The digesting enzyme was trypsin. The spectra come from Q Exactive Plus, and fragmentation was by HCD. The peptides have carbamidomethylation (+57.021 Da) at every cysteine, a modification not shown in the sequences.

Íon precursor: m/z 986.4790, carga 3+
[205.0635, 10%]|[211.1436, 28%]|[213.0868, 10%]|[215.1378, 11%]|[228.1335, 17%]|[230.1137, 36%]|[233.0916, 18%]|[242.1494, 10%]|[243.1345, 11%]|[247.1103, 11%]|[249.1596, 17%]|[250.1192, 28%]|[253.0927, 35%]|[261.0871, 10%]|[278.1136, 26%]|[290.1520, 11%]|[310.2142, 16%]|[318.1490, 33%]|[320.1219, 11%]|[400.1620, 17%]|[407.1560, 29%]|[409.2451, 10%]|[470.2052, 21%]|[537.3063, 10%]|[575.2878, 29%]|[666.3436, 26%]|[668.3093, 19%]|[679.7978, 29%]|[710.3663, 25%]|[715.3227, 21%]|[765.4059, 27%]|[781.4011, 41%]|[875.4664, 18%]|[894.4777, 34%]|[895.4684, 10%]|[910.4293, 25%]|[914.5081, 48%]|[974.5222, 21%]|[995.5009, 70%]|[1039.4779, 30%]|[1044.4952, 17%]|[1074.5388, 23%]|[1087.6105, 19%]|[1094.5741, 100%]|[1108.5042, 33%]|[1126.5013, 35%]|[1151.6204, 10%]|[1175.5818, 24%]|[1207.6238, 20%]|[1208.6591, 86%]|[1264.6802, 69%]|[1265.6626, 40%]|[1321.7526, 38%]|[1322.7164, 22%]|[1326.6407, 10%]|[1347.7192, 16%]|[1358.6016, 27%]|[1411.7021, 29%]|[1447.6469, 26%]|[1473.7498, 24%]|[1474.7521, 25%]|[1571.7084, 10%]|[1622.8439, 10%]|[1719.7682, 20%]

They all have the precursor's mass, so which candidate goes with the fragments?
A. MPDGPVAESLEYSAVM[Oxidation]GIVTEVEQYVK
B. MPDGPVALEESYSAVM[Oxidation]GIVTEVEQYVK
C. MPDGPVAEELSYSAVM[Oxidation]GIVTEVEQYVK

Option B.

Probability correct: 99%
Fragment ions:
| m/z | ion |
|---|---|
| 318.1490 | internal AVM[Oxidation] |
| 409.2451 | y3 |
| 537.3063 | y4 |
| 666.3436 | y5 |
| 668.3093 | b7 |
| 765.4059 | y6 |
| 781.4011 | b8 |
| 910.4293 | b9 |
| 995.5009 | y8 |
| 1039.4779 | b10 |
| 1094.5741 | y9 |
| 1108.5042 | b11-H2O |
| 1126.5013 | b11 |
| 1264.6802 | y11 |
| 1347.7192 | y12-CH4SO |
| 1358.6016 | b13-H2O |
| 1411.7021 | y12 |
| 1447.6469 | b14 |